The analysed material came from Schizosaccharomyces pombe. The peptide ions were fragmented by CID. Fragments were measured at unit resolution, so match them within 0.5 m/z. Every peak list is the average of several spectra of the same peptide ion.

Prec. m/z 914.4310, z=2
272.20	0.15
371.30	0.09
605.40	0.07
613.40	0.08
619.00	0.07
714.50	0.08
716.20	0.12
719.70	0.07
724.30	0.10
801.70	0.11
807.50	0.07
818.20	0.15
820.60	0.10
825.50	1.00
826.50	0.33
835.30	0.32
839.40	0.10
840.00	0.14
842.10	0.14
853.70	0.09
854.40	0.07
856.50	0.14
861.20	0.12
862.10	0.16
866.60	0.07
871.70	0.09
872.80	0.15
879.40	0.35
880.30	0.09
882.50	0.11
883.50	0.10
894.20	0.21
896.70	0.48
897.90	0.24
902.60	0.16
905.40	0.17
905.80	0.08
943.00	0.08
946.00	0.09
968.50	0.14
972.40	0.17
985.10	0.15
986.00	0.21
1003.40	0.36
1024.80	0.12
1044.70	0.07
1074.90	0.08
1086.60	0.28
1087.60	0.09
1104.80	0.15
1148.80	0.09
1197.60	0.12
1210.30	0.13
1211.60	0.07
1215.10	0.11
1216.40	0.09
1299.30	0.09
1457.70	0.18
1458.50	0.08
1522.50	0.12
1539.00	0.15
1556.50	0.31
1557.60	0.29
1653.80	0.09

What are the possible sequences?
SAFGSYENFPDELVPR (confidence 0.99)

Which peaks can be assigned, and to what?
272.20: y(2)
371.30: y(3)
613.40: y(5)
825.50: y(7)
972.40: y(8)
1086.60: y(9)
835.30: y(14)^2+
856.50: b(8)
1003.40: b(9)
1457.70: b(13)
1653.80: b(15)
807.50: y(7)-18
862.10: y(15)-18^2+
724.30: b(7)-18
839.40: b(8)-17
714.50: a(7)
1197.60: y(10)-18 or b(11)-18
905.40: precursor-18^2+
826.50: y(7) 13C
1087.60: y(9) 13C
1458.50: b(13) 13C